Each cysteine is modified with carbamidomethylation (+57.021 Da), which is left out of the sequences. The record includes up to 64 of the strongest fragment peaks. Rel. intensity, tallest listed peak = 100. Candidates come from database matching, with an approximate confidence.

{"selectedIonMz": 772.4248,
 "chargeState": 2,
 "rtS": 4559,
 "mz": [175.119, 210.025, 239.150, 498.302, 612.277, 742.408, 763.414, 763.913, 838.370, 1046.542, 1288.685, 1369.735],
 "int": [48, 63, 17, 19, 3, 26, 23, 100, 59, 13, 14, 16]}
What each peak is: {"y1": 175.119, "b2-NH3": 239.150, "b4": 498.302, "y6": 612.277, "p-H2O++": 763.414, "p-NH3++": 763.913, "y10": 1046.542, "y12": 1288.685, "b13": 1369.735}
Assignment: VRLEAIIHGGGHER
Confidence in the match: 0.90
Runners-up: none
Formula: C66H110N24O19; Calculated mass: 1542.8379 Da; Error: -1.9 ppm; Share of listed intensity explained: 63%; Bond coverage: 4 of 13; Neutral mass: 1542.835 Da; Residues whose order the peaks leave open: V1-R2, L3-E4, A5-H8, G9-E13

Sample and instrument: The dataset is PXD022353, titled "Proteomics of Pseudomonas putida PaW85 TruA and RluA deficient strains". This sample is of Pseudomonas putida KT2440 origin. Sample conditions: strain: PaW85 (KT2440 isogenic); material: whole cells; genotype: truA deletion; medium: M9 glucose + casamino acids; time: mid-log phase. Digestion was done with trypsin. The peptides were measured on LTQ Orbitrap XL.